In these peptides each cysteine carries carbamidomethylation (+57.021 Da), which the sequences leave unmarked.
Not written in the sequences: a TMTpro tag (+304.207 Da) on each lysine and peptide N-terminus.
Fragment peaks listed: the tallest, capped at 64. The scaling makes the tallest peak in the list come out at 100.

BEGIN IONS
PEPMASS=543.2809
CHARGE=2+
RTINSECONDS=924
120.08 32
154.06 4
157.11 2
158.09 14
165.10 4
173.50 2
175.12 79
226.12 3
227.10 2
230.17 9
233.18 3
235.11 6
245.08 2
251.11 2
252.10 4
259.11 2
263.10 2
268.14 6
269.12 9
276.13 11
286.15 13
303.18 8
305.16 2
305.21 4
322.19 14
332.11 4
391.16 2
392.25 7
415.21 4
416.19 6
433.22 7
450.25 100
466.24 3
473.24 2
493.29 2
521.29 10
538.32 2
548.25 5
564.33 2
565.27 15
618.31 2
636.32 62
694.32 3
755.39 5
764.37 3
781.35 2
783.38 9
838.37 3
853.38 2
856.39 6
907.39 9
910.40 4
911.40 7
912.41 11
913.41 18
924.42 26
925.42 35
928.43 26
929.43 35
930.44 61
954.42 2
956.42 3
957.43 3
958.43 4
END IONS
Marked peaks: 175.12 y1; 322.19 y2; 466.24 y4; 764.37 b5; 157.11 y1-H2O; 158.09 y1-NH3; 305.16 y2-NH3; 120.08 F immonium; 305.21 whole tag
Candidates, best first:
* GEEGSFR (prob. 0.90)
PTMs: only the fixed ones
Molecular formula: C40[13C]7H73N11[15N]2O16
Precursor mass error: -0.1 ppm
Explained intensity: 20%
Bond coverage: 3 of 6
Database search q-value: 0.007
Precursor neutral mass: 1084.547 Da

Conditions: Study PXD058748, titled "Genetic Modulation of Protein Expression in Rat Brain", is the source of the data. Derived from Rattus norvegicus. Sample details: material: whole brain. The sample was digested using trypsin. Mass spectrometer: Orbitrap Fusion. Fragmentation method: HCD.